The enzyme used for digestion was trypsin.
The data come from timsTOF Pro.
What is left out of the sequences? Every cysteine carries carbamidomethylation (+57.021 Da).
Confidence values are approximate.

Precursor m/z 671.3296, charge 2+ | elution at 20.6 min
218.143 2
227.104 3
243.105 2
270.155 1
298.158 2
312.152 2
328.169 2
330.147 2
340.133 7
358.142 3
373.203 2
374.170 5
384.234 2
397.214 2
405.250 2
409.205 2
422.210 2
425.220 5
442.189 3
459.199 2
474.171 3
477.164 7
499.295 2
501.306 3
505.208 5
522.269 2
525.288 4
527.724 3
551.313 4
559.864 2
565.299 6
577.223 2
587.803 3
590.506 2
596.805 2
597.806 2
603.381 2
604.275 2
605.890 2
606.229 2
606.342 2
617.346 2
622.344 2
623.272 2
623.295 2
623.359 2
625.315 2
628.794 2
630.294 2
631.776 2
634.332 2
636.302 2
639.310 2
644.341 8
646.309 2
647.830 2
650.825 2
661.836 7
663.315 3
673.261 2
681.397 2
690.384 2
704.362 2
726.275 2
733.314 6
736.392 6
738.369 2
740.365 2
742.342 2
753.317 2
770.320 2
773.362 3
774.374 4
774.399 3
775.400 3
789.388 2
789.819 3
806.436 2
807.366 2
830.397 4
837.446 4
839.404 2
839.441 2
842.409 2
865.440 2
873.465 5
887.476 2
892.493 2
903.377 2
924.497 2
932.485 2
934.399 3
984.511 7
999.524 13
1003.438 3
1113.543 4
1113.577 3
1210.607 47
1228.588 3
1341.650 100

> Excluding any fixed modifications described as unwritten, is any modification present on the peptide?
No reportable modification.

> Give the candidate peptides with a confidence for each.
MPEFTNAFSGLK (99%)

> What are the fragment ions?
330.147 = a3; 340.133 = b3-H2O; 358.142 = b3; 374.170 = PEF internal; 505.208 = b4; 551.313 = y5; 596.805 = y11-H2O 2+; 622.344 = y6; 736.392 = y7; 837.446 = y8; 984.511 = y9; 1113.543 = y10; 1210.607 = y11; 1341.650 = precursor

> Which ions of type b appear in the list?
b3 and b4.

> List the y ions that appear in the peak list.
y5, y6, y7, y8, y9, y10 and y11.

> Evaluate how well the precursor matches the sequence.
The error is +0.9 ppm relative to the theoretical m/z of 671.3290.

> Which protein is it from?
Rubrerythrin diiron-binding domain-containing protein (Amuc_2056, B2UP95), residues 10 to 21; number of other genes with the same peptide: 1.